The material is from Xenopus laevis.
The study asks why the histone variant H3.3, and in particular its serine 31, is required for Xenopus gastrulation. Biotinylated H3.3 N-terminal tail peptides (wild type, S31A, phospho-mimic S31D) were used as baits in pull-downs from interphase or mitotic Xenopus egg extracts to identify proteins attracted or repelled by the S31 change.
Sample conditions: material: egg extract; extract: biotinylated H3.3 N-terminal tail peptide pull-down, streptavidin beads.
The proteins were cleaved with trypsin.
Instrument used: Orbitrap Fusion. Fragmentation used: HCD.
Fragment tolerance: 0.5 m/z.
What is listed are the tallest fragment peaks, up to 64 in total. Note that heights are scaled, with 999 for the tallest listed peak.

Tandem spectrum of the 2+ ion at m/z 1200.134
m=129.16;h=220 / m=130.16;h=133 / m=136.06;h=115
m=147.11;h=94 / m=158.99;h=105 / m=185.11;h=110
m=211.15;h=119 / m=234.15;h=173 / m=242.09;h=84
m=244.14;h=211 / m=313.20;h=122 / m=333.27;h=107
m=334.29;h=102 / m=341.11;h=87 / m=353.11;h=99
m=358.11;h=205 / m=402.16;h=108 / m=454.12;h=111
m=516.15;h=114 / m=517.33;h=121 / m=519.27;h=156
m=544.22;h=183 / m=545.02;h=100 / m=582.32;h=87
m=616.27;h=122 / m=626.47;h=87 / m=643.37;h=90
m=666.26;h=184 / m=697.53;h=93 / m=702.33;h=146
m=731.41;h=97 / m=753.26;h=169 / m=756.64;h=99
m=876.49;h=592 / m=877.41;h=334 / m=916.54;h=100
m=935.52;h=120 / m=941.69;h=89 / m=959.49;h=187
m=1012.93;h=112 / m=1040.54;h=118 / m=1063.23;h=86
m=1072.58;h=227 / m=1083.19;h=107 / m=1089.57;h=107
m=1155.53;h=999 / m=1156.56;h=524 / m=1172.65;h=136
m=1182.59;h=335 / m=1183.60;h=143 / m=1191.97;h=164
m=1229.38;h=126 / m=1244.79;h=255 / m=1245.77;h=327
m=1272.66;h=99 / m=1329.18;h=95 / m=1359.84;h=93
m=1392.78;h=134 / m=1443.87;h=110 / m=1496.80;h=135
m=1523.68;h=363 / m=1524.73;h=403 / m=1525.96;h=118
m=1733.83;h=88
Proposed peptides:
* ALIRQEEAEDPASIPIFWVSK 99%
Elemental formula: C110H171N27O33; Bond coverage: 10 of 20; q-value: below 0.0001; Protein match: Serine/threonine-protein kinase PLK (plk1.L, A0A974C1H5); Measured neutral mass: 2398.253 Da
Ions assigned:
| m/z | ion |
|---|---|
| 129.16 | y(1)-H2O |
| 147.11 | y(1) |
| 158.99 | W immonium |
| 185.11 | b(2) |
| 234.15 | y(2) |
| 333.27 | y(3) |
| 519.27 | y(4) |
| 582.32 | b(5) |
| 666.26 | y(5) |
| 876.49 | y(7) |
| 877.41 | y(7)+i |
| 1040.54 | b(9) |
| 1155.53 | b(10) |
| 1156.56 | b(10)+i |
| 1244.79 | y(11) |
| 1359.84 | y(12) |
| 1523.68 | b(14) |
| 1524.73 | b(14)+i |
| 1733.83 | b(16) |